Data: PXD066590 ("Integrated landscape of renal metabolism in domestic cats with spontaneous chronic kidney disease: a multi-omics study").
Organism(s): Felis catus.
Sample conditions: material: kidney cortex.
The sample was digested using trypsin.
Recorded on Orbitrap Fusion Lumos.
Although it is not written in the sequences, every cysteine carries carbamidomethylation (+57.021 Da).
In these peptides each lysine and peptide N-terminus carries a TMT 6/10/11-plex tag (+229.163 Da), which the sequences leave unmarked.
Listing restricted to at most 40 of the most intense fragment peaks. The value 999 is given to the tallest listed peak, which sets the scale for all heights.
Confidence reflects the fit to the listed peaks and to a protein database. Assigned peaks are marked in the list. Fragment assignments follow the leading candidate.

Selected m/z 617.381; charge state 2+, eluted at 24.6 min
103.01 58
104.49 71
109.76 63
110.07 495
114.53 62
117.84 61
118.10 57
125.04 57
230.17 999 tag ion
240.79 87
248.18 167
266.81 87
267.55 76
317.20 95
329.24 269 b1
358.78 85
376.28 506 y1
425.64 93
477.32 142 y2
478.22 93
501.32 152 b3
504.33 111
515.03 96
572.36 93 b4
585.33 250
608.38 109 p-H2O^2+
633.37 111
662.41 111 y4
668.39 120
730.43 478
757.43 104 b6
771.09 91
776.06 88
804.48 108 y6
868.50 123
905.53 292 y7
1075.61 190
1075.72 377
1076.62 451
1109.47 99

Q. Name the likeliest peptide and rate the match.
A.
1) VTAAGQTK [99%]

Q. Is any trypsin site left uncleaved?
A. Zero.

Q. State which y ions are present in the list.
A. y1, y2, y4, y6 and y7.

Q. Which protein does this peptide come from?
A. C2 domain-containing protein (DYSF, A0ABI7XT33), residues 277 to 284.